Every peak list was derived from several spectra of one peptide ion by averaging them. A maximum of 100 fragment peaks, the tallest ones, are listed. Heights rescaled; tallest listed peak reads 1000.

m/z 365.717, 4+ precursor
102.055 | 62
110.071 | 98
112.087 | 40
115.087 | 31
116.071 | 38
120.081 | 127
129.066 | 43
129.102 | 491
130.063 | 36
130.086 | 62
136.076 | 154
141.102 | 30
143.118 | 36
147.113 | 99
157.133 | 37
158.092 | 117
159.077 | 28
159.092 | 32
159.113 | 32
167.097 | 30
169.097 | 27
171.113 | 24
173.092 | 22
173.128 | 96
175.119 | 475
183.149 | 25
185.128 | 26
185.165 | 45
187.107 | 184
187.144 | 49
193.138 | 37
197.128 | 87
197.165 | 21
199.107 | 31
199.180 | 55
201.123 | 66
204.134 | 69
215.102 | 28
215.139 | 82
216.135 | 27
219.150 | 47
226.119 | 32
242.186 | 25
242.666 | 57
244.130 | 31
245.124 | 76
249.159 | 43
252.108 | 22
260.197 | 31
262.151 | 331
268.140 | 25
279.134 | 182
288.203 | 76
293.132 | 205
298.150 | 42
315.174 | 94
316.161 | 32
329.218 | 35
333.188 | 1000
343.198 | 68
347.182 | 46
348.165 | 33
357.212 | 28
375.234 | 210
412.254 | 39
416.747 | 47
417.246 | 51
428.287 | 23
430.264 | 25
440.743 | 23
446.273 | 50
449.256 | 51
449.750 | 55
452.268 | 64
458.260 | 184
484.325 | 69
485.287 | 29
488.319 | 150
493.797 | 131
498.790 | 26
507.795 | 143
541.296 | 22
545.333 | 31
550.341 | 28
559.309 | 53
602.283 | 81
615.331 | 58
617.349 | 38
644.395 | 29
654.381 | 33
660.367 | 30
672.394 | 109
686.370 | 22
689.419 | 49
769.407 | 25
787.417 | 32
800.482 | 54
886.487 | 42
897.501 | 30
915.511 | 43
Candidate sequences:
1. KSLTEIKDVLASR 0.99
Mods: none
Elemental formula: C63H114N18O21
Theoretical neutral mass: 1458.8406 Da
Explained intensity: 53%
Species: Escherichia coli
Ions assigned:
175.119 y1
262.151 y2
333.188 y3
167.097 y3²⁺
446.273 y4
660.367 y6
216.135 b2
329.218 b3
430.264 b4
559.309 b5
672.394 b6
800.482 b7
915.511 b8
458.260 b8²⁺
507.795 b9²⁺
158.092 y1-NH3
245.124 y2-NH3
315.174 y3-H2O
316.161 y3-NH3
199.107 b2-NH3
412.254 b4-H2O
541.296 b5-H2O
654.381 b6-H2O
897.501 b8-H2O
449.256 b8-H2O²⁺
449.750 b8-NH3²⁺
498.790 b9-H2O²⁺
644.395 a6
157.133 internal LA-CO
159.077 internal AS
173.128 internal SL-CO
185.128 internal LA
187.107 internal DV-CO
187.144 internal LT-CO
197.128 internal LT-H2O
201.123 internal SL
215.102 internal DV
215.139 internal LT
242.186 internal IK
244.130 internal KD
343.198 internal KDV
357.212 internal IKD
102.055 imm(E)
112.087 imm(R-NH3)

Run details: Sample: Escherichia coli. These are HCD spectra.